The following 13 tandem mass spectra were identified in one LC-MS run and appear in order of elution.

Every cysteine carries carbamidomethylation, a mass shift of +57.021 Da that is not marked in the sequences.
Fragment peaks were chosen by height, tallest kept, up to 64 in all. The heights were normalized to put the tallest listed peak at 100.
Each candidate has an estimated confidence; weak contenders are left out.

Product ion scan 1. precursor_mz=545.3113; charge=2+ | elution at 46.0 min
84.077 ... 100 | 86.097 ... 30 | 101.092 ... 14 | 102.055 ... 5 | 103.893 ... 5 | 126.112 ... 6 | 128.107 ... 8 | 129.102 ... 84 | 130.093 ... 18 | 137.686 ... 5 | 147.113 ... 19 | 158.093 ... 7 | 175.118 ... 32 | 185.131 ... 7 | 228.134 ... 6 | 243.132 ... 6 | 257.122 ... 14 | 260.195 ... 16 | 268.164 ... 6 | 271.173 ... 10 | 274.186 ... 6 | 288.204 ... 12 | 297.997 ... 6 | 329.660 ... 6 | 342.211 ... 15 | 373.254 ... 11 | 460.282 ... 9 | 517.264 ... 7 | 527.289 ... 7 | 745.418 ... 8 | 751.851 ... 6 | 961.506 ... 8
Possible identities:
1) KSSDVIAELK, 0.99
Explained peaks:
m/z 86.097: imm(L/I)
m/z 102.055: imm(E)
m/z 129.102: y1-H2O
m/z 147.113: y1
m/z 260.195: y2
m/z 460.282: y4
m/z 517.264: b5
m/z 961.506: y9

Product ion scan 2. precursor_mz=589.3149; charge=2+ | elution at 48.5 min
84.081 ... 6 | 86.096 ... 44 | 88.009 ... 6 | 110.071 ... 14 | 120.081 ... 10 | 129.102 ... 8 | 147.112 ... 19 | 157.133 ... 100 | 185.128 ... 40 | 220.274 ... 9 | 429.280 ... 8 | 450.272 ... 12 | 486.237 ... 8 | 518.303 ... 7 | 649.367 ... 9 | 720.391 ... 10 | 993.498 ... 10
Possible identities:
1) AIASDAAQGFVK, 0.90
Explained peaks:
m/z 84.081: imm(K-NH3)
m/z 86.096: imm(L/I)
m/z 120.081: imm(F)
m/z 129.102: y1-H2O
m/z 147.112: y1
m/z 157.133: a2
m/z 185.128: b2
m/z 450.272: y4
m/z 649.367: y6
m/z 993.498: y10

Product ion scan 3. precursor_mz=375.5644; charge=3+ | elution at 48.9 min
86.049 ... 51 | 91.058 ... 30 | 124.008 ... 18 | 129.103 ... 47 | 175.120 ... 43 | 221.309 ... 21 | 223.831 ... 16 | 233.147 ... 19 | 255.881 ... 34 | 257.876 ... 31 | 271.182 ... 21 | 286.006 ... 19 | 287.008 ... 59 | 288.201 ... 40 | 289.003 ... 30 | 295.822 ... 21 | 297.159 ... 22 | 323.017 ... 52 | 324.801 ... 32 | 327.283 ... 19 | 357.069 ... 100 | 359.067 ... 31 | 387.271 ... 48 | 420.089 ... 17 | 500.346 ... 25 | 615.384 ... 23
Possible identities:
1) QGKPVDIVLR, 0.99
Explained peaks:
m/z 175.120: y1
m/z 288.201: y2
m/z 297.159: b3-NH3
m/z 387.271: y3
m/z 500.346: y4
m/z 615.384: y5

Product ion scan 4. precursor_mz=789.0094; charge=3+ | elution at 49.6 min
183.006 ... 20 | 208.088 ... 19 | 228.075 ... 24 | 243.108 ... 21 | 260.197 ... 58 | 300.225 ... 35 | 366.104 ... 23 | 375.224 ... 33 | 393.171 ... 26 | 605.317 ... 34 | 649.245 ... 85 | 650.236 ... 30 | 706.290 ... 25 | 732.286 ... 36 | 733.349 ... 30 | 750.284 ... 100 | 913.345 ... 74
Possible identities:
1) RMDMDTYTTGANQM(+15.99)QTEDLK, 0.90
Explained peaks:
m/z 243.108: internal NQ
m/z 260.197: y2
m/z 375.224: y3
m/z 605.317: y5
m/z 649.245: b5
m/z 732.286: b6-H2O
m/z 750.284: b6
m/z 913.345: b7

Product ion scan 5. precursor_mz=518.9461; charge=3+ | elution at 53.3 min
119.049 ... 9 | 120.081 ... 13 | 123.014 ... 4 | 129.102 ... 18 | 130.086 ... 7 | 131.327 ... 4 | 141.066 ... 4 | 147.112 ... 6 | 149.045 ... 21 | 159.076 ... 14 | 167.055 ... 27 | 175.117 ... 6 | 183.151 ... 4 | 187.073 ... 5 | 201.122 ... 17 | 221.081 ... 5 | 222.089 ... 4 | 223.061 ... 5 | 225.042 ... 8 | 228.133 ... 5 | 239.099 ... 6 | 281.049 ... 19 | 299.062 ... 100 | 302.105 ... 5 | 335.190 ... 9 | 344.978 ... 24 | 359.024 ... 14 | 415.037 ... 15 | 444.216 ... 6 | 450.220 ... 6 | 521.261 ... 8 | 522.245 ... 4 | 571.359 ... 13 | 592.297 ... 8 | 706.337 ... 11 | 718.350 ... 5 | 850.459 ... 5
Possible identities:
1) KVLFTM(+15.99)INAADTSK, 0.90
Explained peaks:
m/z 120.081: imm(F)
m/z 129.102: y1-H2O
m/z 130.086: y1-NH3
m/z 147.112: y1
m/z 335.190: y3
m/z 450.220: y4
m/z 521.261: y5
m/z 571.359: b5-H2O
m/z 592.297: y6
m/z 706.337: y7

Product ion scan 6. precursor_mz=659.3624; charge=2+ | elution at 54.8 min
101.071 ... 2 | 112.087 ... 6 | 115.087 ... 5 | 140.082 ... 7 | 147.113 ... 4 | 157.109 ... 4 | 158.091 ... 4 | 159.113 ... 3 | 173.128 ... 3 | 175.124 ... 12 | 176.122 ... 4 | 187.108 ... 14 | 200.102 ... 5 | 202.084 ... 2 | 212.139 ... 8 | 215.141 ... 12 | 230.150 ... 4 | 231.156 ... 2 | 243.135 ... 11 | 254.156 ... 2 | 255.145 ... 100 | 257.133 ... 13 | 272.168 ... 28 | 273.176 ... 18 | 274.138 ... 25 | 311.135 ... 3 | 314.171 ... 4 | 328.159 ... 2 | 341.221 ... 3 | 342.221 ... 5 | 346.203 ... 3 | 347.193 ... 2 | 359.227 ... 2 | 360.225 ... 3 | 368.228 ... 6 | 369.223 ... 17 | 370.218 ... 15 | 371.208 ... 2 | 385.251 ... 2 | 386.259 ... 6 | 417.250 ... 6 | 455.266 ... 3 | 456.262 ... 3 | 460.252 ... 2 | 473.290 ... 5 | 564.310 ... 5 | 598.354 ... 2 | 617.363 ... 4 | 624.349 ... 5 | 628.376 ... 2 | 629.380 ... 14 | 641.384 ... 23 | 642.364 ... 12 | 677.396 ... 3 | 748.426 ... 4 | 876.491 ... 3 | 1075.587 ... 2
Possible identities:
1) LEAQQALFAAQK, 0.90
Explained peaks:
m/z 101.071: imm(Q)
m/z 147.113: y1
m/z 215.141: a2
m/z 243.135: b2
m/z 314.171: b3
m/z 346.203: y3
m/z 417.250: y4
m/z 564.310: y5
m/z 677.396: y6
m/z 748.426: y7
m/z 876.491: y8
m/z 1075.587: y10

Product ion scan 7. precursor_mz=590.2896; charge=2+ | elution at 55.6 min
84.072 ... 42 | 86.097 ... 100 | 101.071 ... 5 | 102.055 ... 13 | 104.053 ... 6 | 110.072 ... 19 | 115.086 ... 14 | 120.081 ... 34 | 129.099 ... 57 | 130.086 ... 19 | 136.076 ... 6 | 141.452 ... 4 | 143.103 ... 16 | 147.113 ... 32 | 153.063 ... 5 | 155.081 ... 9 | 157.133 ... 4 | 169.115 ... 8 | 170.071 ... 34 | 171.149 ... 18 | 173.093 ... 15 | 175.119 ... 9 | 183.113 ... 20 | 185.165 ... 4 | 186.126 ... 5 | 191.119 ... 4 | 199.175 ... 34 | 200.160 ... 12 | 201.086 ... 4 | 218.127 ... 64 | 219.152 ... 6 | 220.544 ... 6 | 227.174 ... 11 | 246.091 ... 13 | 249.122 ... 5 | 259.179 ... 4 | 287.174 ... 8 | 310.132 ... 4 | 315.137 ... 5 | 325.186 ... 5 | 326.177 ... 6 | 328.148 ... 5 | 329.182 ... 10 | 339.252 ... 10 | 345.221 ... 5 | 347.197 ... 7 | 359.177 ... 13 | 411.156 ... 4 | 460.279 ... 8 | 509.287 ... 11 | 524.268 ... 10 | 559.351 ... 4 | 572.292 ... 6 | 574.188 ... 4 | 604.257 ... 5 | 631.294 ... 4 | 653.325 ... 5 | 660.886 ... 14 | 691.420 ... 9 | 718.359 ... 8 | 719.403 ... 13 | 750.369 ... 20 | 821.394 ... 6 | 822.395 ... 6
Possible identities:
1) NMLAPETFEK, 0.99
Explained peaks:
m/z 86.097: imm(L/I)
m/z 102.055: imm(E)
m/z 104.053: imm(M)
m/z 120.081: imm(F)
m/z 130.086: y1-NH3
m/z 147.113: y1
m/z 246.091: b2
m/z 328.148: internal PET
m/z 359.177: b3
m/z 524.268: y4
m/z 604.257: internal PETFE
m/z 653.325: y5
m/z 750.369: y6
m/z 821.394: y7
m/z 822.395: y7 13C

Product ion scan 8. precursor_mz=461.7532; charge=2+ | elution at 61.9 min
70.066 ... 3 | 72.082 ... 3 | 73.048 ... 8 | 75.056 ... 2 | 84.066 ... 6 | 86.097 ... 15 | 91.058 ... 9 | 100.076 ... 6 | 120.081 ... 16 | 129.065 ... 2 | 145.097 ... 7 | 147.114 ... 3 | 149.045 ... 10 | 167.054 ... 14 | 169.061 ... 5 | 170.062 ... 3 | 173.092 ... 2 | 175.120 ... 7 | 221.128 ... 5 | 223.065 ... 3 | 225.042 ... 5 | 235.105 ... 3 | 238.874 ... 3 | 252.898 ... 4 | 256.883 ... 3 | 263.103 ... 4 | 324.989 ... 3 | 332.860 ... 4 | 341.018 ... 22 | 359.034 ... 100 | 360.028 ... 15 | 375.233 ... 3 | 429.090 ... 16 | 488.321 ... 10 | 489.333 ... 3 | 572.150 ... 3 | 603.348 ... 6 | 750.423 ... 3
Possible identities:
1) ATFDLSLR, 0.99
Explained peaks:
m/z 86.097: imm(L/I)
m/z 120.081: imm(F)
m/z 145.097: a2
m/z 173.092: b2
m/z 175.120: y1
m/z 375.233: y3
m/z 488.321: y4
m/z 603.348: y5
m/z 750.423: y6

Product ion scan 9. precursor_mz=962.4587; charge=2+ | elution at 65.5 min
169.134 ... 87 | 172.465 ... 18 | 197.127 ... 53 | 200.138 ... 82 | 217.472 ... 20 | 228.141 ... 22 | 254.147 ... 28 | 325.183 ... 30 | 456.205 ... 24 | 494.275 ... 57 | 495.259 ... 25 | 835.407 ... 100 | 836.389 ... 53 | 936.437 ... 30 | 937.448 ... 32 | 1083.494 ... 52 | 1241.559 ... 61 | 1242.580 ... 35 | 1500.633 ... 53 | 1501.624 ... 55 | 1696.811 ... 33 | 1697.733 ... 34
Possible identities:
1) NLPVGSDGTFTPEDYVGR, 0.90
Explained peaks:
m/z 169.134: internal PV-CO
m/z 197.127: internal PV
m/z 200.138: a2
m/z 254.147: internal PVG
m/z 325.183: b3
m/z 456.205: internal PVGSD
m/z 494.275: y4
m/z 835.407: y7
m/z 936.437: y8
m/z 937.448: y8 13C
m/z 1083.494: y9
m/z 1241.559: y11
m/z 1500.633: y14
m/z 1501.624: y14 13C
m/z 1696.811: y16

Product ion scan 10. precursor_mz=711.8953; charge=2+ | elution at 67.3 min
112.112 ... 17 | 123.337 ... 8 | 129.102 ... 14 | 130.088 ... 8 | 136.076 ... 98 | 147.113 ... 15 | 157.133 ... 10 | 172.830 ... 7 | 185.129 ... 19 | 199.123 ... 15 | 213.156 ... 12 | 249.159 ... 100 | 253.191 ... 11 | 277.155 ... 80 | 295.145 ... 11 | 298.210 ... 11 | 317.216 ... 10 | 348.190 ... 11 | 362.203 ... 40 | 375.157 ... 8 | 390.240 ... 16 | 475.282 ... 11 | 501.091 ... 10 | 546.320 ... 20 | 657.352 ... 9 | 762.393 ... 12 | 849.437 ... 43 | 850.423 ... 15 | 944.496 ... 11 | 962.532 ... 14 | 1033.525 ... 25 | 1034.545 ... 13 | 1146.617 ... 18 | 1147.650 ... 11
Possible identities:
1) YLIALSSEALSQK, 0.99
Explained peaks:
m/z 129.102: y1-H2O
m/z 130.088: y1-NH3
m/z 136.076: imm(Y)
m/z 147.113: y1
m/z 157.133: internal IA-CO
m/z 185.129: internal IA
m/z 249.159: a2
m/z 277.155: b2
m/z 298.210: internal LIA
m/z 362.203: y3
m/z 390.240: b3
m/z 475.282: y4
m/z 546.320: y5
m/z 657.352: y6-H2O
m/z 762.393: y7
m/z 849.437: y8
m/z 944.496: y9-H2O
m/z 962.532: y9
m/z 1146.617: y11

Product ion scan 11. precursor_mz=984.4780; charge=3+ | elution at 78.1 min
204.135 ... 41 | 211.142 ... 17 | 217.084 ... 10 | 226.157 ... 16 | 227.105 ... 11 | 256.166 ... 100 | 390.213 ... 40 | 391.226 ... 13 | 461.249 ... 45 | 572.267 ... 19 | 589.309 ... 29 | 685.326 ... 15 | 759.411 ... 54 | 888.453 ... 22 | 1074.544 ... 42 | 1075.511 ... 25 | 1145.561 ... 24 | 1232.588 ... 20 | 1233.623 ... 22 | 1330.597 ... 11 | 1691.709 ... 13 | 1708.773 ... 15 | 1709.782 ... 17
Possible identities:
1) AAIVTDTGGVDDKSFNQSAWEGLQAWGK, 0.90
Explained peaks:
m/z 204.135: y2
m/z 256.166: b3
m/z 390.213: y3
m/z 461.249: y4
m/z 589.309: y5
m/z 759.411: y7
m/z 888.453: y8
m/z 1074.544: y9
m/z 1145.561: y10
m/z 1232.588: y11

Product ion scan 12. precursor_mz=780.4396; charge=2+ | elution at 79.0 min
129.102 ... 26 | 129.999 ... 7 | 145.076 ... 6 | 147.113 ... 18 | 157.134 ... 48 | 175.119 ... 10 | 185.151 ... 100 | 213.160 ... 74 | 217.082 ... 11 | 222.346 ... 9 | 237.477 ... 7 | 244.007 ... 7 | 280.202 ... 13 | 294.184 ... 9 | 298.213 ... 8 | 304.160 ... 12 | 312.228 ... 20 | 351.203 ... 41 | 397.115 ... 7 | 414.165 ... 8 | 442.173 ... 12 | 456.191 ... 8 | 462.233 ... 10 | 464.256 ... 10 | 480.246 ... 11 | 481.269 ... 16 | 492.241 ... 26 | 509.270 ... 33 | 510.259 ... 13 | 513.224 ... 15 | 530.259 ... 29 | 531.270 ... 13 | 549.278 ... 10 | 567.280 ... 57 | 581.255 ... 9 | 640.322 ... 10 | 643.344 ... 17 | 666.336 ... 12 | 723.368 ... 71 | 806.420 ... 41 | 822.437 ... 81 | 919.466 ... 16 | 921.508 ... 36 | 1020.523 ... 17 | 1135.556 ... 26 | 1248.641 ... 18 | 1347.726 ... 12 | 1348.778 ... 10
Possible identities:
1) LVVLDTIYLPEER, 0.99
Explained peaks:
m/z 175.119: y1
m/z 213.160: b2
m/z 304.160: y2
m/z 312.228: b3
m/z 513.224: y4-NH3
m/z 530.259: y4
m/z 643.344: y5
m/z 806.420: y6
m/z 1020.523: y8
m/z 1135.556: y9
m/z 1248.641: y10
m/z 1347.726: y11

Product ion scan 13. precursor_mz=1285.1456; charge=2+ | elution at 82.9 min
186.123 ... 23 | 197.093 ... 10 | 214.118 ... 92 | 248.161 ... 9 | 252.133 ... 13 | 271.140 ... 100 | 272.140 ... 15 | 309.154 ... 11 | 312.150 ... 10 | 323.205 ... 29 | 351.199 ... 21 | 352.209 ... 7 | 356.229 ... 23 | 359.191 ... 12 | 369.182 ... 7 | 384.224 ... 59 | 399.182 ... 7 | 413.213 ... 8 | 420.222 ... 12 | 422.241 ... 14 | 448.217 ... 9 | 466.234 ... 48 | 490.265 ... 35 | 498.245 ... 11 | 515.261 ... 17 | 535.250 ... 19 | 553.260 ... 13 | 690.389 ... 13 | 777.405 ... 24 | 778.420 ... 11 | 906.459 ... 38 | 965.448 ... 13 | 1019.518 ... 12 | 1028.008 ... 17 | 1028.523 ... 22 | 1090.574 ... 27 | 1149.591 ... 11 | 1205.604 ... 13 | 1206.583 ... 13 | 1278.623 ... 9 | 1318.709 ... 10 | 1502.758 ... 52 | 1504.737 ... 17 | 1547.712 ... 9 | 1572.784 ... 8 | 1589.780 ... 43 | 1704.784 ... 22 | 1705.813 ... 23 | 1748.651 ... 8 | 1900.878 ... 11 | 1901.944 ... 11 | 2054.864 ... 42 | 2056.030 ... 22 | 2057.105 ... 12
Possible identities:
1) NVGLMPGPVDSPSLDAIESSINQTK, 0.99
Explained peaks:
m/z 186.123: a2
m/z 197.093: b2-NH3
m/z 214.118: b2
m/z 248.161: y2
m/z 252.133: internal PGP
m/z 271.140: b3
m/z 356.229: a4
m/z 359.191: y3-NH3
m/z 384.224: b4
m/z 490.265: y4
m/z 498.245: b5-NH3
m/z 515.261: b5
m/z 553.260: internal PGPVDS
m/z 690.389: y6
m/z 777.405: y7
m/z 906.459: y8
m/z 1019.518: y9
m/z 1028.008: y20++
m/z 1090.574: y10
m/z 1205.604: y11
m/z 1318.709: y12
m/z 1502.758: y14
m/z 1572.784: y15-NH3
m/z 1589.780: y15

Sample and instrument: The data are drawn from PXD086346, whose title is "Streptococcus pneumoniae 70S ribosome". This one is from Streptococcus pneumoniae TIGR4. The study checks for ribosomal protein bL27 and its N-terminal processing in purified 70S ribosomes of Streptococcus pneumoniae. Ribosomes from wild-type TIGR4 are compared with those from a TIGR4 mutant lacking the Prp protease, one run each. Cleavage enzyme: trypsin. Instrument | Q Exactive HF.